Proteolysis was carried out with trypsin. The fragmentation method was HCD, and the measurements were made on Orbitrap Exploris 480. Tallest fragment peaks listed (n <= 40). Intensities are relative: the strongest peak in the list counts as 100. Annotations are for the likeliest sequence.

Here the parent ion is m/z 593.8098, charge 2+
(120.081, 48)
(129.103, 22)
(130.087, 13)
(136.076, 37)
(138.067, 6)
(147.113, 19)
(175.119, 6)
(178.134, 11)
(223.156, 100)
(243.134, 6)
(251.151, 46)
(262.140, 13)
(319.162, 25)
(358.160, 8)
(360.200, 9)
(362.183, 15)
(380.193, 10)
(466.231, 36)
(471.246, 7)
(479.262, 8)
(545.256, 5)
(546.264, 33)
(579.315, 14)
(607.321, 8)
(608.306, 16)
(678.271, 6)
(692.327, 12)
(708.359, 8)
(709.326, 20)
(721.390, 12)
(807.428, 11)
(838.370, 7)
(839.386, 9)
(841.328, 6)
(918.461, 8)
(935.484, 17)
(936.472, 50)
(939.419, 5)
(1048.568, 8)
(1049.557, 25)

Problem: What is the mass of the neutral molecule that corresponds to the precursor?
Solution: Take the m/z, subtract 1.00728, multiply what remains by 2, and you get 1185.605 Da.

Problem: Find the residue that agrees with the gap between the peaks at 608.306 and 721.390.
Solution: gap=113.084; residue=leucine or isoleucine (L/I); residue mass=113.084

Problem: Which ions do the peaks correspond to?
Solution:
| m/z | ion |
|---|---|
| 223.156 | a2+ |
| 936.472 | y8+ |
| 120.081 | imm(F) |
| 251.151 | b2+ |
| 466.231 | y4+ |
| 319.162 | y3+ |
| 1049.557 | y9+ |
| 129.103 | y1-H2O+ |
| 147.113 | y1+ |
| 608.306 | b5+ |
| 362.183 | b3-H2O+ |
| 579.315 | y5+ |
| 130.087 | y1-NH3+ |
| 262.140 | y2+ |
| 721.390 | b6+ |
| 807.428 | y7+ |
| 380.193 | b3+ |
| 358.160 | internal EVQ(deam) |
| 479.262 | b4+ |
| 918.461 | y8-H2O+ |
| 708.359 | y6+ |
| 471.246 | internal IEVQ(deam) |
| 243.134 | internal IE |

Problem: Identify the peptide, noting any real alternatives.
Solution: HIEVQ(deam)IFGDK, 99%